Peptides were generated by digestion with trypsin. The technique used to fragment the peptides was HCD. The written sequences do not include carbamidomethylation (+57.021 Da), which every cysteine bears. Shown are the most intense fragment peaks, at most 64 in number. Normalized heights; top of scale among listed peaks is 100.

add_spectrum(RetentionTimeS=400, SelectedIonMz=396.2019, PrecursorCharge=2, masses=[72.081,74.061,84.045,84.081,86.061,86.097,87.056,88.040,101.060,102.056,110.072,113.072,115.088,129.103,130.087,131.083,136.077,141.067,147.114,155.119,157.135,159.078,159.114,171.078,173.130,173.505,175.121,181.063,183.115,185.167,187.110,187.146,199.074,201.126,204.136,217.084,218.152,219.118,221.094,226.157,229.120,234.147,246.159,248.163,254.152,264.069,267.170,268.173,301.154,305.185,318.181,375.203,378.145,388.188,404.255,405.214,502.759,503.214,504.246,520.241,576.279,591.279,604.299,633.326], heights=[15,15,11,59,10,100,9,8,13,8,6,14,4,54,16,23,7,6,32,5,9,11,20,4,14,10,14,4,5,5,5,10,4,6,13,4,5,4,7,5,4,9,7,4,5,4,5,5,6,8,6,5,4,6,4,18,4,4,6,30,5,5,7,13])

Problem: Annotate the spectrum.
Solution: 147.114: y(1) +K, 204.136: y(2) +G, 318.181: y(3) +N, 405.214: y(4) +S, 520.241: y(5) +D, 633.326: y(6) +L, 159.078: b(2) +GT, 129.103: y(1)-H2O, 130.087: y(1)-NH3, 187.110: y(2)-NH3, 301.154: y(3)-NH3, 388.188: y(4)-NH3, 503.214: y(5)-NH3, 141.067: b(2)-H2O, 254.152: b(3)-H2O, 131.083: a(2), 74.061: immonium T, 84.081: immonium K-NH3, 86.097: immonium L/I, 87.056: immonium N, 88.040: immonium D

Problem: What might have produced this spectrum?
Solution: GTLDSNGK (99%)

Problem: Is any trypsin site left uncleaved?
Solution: No, none.